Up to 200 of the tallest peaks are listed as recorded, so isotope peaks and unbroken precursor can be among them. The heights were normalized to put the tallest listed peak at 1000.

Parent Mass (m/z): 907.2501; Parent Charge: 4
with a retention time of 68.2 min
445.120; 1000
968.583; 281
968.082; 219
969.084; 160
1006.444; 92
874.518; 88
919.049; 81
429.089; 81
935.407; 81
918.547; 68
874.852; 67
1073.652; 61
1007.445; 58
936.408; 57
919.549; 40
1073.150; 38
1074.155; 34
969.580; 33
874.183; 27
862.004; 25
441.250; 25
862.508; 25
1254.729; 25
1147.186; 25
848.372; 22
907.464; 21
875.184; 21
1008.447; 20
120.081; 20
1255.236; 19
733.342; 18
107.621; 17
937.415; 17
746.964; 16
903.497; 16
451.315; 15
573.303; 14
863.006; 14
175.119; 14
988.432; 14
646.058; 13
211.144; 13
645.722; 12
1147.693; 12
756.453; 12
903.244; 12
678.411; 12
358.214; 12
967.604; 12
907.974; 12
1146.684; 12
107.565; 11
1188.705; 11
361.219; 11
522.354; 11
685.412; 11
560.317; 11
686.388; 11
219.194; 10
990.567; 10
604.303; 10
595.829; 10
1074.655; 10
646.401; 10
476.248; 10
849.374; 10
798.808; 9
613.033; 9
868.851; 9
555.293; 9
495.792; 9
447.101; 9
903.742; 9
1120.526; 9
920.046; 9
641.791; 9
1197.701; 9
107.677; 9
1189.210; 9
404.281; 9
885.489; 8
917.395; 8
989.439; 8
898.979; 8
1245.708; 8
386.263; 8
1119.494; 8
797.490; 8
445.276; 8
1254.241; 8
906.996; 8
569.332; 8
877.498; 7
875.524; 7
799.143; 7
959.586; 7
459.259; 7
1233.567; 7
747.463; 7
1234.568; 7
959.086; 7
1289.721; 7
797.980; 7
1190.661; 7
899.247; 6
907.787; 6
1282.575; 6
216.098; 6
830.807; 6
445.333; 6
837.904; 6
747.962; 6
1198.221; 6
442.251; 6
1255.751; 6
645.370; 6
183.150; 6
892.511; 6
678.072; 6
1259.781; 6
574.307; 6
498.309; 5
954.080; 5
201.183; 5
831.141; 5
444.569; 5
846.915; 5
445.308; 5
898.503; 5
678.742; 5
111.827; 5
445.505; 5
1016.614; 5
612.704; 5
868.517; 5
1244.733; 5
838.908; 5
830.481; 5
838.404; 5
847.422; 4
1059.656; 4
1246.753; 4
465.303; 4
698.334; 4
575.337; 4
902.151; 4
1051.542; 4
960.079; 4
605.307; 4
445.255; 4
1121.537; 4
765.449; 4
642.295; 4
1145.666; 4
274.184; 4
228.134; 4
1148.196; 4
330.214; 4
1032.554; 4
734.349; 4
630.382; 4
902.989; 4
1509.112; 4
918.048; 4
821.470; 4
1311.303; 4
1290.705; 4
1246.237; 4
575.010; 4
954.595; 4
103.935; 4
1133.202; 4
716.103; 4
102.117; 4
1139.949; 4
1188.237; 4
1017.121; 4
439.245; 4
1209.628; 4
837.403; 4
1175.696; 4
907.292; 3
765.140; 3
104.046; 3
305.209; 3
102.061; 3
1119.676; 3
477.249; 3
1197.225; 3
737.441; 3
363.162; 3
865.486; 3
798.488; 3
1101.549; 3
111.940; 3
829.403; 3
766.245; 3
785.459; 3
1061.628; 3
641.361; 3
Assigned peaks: y_1+ = 175.12 | y_2+ = 274.18 | y_3+ = 361.22 | y_4+ = 476.25 | y_5+ = 604.30 | y_6+ = 733.34 | y_7+ = 848.37 | y_8+ = 935.41 | y_9+ = 1006.44 | y_11+ = 1233.57 | b_1+ = 404.28 | b_3+ = 646.40 | b_5+ = 874.52 | b_8++ = 746.96 | b_9++ = 797.49 | b_10++ = 862.00 | b_11++ = 918.55 | b_12++ = 968.08 | b_13++ = 1016.61 | b_14++ = 1073.15 | b_15++ = 1146.68 | b_17++ = 1254.24 | y_8-H2O+ = 917.40 | y_9-H2O+ = 988.43 | y_15-H2O++ = 837.40 | y_15-NH3++ = 837.90 | b_12-H2O++ = 959.09 | b_16-NH3++ = 1188.71 | b_17-NH3++ = 1245.71 | precursor-NH3++++ = 902.99 | PLF internal = 358.21 | FTN internal = 363.16 | PLFT internal = 459.26 | PLFTN internal = 573.30 | PLFTNL internal = 686.39 | tag ion = 305.21 | y_4+ 13C = 477.25 | PLFTN internal 13C = 574.31 | y_5+ 13C = 605.31 | y_6+ 13C = 734.35 | b_8++ 13C = 747.46 | b_8++ 13C2 = 747.96 | b_9++ 13C = 797.98 | b_9++ 13C2 = 798.49 | y_15-NH3++ 13C = 838.40 | y_15-NH3++ 13C2 = 838.91 | y_7+ 13C = 849.37 | b_10++ 13C = 862.51 | b_10++ 13C2 = 863.01 | b_5+ 13C = 875.52 | precursor-NH3++++ 13C = 903.24 | precursor-NH3++++ 13C2 = 903.50 | precursor-NH3++++ 13C3 = 903.74 | b_11++ 13C = 919.05 | b_11++ 13C2 = 919.55 | b_11++ 13C3 = 920.05 | y_8+ 13C = 936.41 | y_8+ 13C2 = 937.42 | b_12-H2O++ 13C = 959.59 | b_12-H2O++ 13C2 = 960.08 | b_12++ 13C = 968.58 | b_12++ 13C2 = 969.08 | b_12++ 13C3 = 969.58 | y_9-H2O+ 13C = 989.44 | y_9+ 13C = 1007.45 | y_9+ 13C2 = 1008.45 | b_13++ 13C = 1017.12 | b_14++ 13C = 1073.65 | b_14++ 13C2 = 1074.16 | b_14++ 13C3 = 1074.66 | b_15++ 13C = 1147.19 | b_15++ 13C2 = 1147.69 | b_15++ 13C3 = 1148.20 | b_16-NH3++ 13C = 1189.21 | y_11+ 13C = 1234.57
Interpretation: [iTRAQ8plex]-VLELDSVK[iTRAQ8plex]TEIVPLFTNLASDEQDSVR
Match confidence: 99%
Mods: an iTRAQ 8-plex tag on the N-terminus and an iTRAQ 8-plex tag on K8 | Molecular formula: C146[13C]14H265N39[15N]2O53 | Calculated monoisotopic mass: 3624.9712 Da | Cleavages seen: 22 of 26

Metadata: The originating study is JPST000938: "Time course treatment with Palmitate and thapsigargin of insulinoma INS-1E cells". The sample material stems from Rattus rattus. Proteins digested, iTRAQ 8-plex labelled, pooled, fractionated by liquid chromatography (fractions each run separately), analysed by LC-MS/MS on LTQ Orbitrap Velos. Conditions of this sample: material: INS-1E insulinoma cells; strain: INS-1E. The proteins had been digested by trypsin. Instrument: LTQ Orbitrap Velos (fragmentation by HCD).